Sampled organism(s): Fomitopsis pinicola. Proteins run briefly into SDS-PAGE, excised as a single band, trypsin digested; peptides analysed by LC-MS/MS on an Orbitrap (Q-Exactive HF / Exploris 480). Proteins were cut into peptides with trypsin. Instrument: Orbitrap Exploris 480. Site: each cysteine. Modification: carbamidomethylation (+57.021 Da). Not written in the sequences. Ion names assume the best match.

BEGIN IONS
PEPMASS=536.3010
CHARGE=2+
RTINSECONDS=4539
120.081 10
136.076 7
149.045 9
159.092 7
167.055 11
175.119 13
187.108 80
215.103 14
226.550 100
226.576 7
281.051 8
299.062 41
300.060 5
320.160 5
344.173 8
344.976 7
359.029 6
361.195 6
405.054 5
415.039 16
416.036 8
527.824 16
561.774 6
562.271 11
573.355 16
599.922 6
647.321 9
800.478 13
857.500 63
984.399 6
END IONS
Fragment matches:
- Imm-W, 159.09
- y1, 175.12
- a2, 187.11
- b2, 215.10
- y2-NH3, 344.17
- y2, 361.20
- y4, 573.36
- y7, 800.48
- y8, 857.50
Match: DVGGGIVLWR, probability 99%
Chemical formula: C49H78N14O13
Calculated monoisotopic mass: 1070.5873 Da
Error: +0.2 ppm
Observed mass: 1070.587 Da
Order taken from the database: D1-V2, G4-I6, V7-L8